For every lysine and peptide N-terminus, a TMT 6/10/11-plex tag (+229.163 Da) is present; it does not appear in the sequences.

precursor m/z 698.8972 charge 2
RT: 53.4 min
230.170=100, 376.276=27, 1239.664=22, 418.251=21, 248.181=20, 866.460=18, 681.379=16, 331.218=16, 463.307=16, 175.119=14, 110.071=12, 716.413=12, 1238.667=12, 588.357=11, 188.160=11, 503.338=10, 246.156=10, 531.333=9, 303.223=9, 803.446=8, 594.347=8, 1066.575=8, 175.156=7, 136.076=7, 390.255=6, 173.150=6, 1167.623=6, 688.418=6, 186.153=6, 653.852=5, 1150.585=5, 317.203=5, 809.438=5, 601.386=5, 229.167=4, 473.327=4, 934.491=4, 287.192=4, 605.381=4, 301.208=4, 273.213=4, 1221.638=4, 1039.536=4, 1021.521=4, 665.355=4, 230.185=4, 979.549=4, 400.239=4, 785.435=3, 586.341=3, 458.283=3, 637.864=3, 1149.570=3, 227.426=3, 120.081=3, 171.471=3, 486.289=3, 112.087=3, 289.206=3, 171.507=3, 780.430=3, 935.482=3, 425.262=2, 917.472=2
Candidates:
- TSLGQSMSK: 0.99
Theoretical neutral mass: 1395.7797 Da
Precursor error: +0.1 ppm
Matched intensity: 58%
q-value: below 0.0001
Protein's organism: Homo sapiens
Residues the ladder does not order: none
Assignments:
230.17: tag ion
303.22: a1
331.22: b1
376.28: y1
390.26: a2
400.24: b2-H2O
418.25: b2
463.31: y2
503.34: a3
531.33: b3
588.36: b4
594.35: y3
681.38: y4
688.42: a5
716.41: b5
785.44: b6-H2O
803.45: b6
809.44: y5
866.46: y6
934.49: b7
979.55: y7
1021.52: b8
1066.58: y8

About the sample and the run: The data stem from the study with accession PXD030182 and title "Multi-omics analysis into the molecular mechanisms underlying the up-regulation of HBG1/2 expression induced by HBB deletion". Organism of origin: Homo sapiens. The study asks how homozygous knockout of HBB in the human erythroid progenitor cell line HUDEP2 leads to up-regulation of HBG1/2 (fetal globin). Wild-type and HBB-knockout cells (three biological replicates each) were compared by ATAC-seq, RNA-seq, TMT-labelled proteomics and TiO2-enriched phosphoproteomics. FASP trypsin digestion, 6-plex TMT labelling, HPLC peptide fractionation, TiO2 phosphopeptide enrichment; nano-LC (EASY-nLC 1000) C18 gradient with formic acid/acetonitrile, Orbitrap Exploris 480, DDA top-15 HCD. The sample: strain: HUDEP2; material: cells; mixed conditions: wild type and HBB knockout. Enzyme used for proteolysis: trypsin. Precursor fragmentation: HCD.